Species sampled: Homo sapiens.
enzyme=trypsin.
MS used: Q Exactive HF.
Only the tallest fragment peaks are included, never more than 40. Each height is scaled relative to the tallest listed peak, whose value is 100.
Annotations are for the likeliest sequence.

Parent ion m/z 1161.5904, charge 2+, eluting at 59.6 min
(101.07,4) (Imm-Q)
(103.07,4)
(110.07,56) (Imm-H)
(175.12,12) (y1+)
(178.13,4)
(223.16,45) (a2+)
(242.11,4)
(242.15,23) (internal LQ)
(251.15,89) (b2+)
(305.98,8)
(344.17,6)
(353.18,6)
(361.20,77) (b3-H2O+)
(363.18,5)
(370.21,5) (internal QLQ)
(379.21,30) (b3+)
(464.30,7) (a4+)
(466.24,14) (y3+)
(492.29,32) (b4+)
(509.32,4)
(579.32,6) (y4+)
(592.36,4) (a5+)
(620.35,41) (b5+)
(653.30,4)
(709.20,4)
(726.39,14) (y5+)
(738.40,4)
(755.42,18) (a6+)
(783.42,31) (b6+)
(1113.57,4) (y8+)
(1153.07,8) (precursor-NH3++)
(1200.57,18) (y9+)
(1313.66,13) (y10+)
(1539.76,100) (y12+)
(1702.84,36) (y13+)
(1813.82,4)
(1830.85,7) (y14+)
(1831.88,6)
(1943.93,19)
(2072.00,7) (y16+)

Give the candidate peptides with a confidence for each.
HLQLQYPELSC[Carbamidomethyl]QVFLYQR
Confidence: 0.99

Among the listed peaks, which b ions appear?
b2, b3, b4, b5 and b6.

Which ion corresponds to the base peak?
The signal at m/z 1539.76 corresponds to y12+, namely the last 12 residues (PELSCQVFLYQR), charge 1+.

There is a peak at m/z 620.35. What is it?
m/z: 620.35 | Ion: b5+ | Description: the first 5 residues (HLQLQ), charge 1+